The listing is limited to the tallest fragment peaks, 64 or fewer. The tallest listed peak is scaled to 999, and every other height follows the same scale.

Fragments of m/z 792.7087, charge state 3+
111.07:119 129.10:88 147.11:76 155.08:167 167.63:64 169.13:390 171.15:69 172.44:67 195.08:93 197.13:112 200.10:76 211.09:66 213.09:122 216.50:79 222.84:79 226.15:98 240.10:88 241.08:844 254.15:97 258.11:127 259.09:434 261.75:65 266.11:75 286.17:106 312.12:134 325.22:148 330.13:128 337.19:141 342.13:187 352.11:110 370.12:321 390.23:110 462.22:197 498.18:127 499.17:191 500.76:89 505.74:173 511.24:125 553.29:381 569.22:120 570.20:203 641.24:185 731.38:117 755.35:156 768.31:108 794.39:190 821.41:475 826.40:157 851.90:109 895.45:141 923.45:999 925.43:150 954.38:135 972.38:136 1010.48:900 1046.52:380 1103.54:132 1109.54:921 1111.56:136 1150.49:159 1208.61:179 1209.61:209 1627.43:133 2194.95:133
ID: QEEEAAQQ(deam)GPVVVSPASDYKDK (confidence 0.80) / QEEEAAQ(deam)QGPVVVSPASDYKDK (confidence 0.15)
Source protein: Sperm-associated antigen 7 (SPAG7, O75391) | Location: 145-166 | Organism: Homo sapiens
Fragment matches (first sequence):
ion	m/z
y1-H2O	129.10
y1	147.11
internal GP	155.08
internal PV-CO	169.13
internal PV	197.13
internal AQ	200.10
b2-H2O	240.10
b2-NH3	241.08
internal GPV	254.15
b2	258.11
internal EE	259.09
internal VVS	286.17
internal EEA-H2O	312.12
internal EEA	330.13
b3-NH3	370.12
y3	390.23
y8++	462.22
b4-H2O	498.18
b4-NH3	499.17
y9++	505.74
y4	553.29
b5-H2O	569.22
b5-NH3	570.20
b6-NH3	641.24
y14++	731.38
y6	755.35
b7-H2O	768.31
y7	826.40
y17++	895.45
y8	923.45
b9-H2O	954.38
b9	972.38
y9	1010.48
y10	1109.54
b11-H2O	1150.49
y11	1208.61
y11 isotope	1209.61

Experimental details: The sample was obtained from Homo sapiens. The proteins underwent trypsin digestion. Fragment ions were generated by HCD.